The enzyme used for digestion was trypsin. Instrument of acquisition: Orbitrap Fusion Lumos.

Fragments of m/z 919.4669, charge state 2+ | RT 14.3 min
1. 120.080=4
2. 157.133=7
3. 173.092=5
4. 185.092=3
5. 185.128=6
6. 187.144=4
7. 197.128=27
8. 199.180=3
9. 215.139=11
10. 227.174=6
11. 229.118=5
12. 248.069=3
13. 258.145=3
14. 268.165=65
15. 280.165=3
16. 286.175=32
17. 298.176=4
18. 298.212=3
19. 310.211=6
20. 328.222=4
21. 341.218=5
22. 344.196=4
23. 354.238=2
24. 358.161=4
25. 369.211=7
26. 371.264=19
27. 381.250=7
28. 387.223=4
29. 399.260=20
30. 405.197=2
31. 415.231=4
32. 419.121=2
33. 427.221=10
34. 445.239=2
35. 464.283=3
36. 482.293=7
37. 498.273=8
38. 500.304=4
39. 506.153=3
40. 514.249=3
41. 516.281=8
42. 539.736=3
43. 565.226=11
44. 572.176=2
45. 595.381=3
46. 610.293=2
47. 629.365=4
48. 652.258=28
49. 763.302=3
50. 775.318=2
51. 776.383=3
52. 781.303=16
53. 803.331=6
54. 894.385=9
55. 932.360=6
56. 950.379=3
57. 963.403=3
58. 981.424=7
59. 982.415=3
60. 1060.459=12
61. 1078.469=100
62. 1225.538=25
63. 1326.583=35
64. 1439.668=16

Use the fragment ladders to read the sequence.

Converting the precursor at m/z 919.4669 (2+) to neutral mass gives 1836.919 Da.

y series, C-terminal residue first, counted from water plus a proton (19.018):
y 405.197: +386.179 = an unresolved gap
y 565.226: +160.029 = C(+57.02)
y 652.258: +87.032 = S
y 781.303: +129.045 = E
y 894.385: +113.082 = L/I
y 981.424: +87.039 = S
y 1078.469: +97.045 = P
y 1225.538: +147.069 = F
y 1326.583: +101.045 = T
y 1439.668: +113.085 = L/I
Last y ion to whole peptide (MH+): 398.26 = an unresolved gap

b series read N-terminus first; origin at a proton (1.007):
b2 215.139: +214.132 = maybe L/I + T; order not shown
b3 286.175: +71.036 = A
b4 399.260: +113.085 = L/I

Reading, N- to C-terminus: [214.132 Da]ALLTFPSLESC(cam)[386.179 Da] (unresolved stretches are given as masses). Leu and Ile weigh the same, so both are written L.

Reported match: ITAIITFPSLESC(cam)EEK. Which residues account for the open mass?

- IT: calculated 214.132, observed 214.132
- EEK: calculated 386.180, observed 386.179
Total: 1836.918 Da calculated, 1836.919 Da from the precursor.

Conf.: 0.99
Labelled peaks:
- y3, 405.20
- y4, 565.23
- y5, 652.26
- y6, 781.30
- y7, 894.39
- y8, 981.42
- y9, 1078.47
- y9(2+), 539.74
- y10, 1225.54
- y11, 1326.58
- y12, 1439.67
- b2, 215.14
- b3, 286.18
- b4, 399.26
- y2-18, 258.15
- y8-18, 963.40
- y9-18, 1060.46
- b2-18, 197.13
- b3-18, 268.17
- b4-18, 381.25
- b6-18, 595.38
- a2, 187.14
- a4, 371.26
- int(AI-28), 157.13
- int(TA), 173.09
- int(PS), 185.09
- int(AI), 185.13
- int(II-28), 199.18
- int(II), 227.17
- int(SC(cam)), 248.07
- int(PSL-18), 280.17
- int(PSL), 298.18
- int(AII), 298.21
- int(IIT-18), 310.21
- int(IIT), 328.22
- int(C(cam)EE), 419.12
- int(ESC(cam)E), 506.15
- int(PSLES), 514.25
- imm(F), 120.08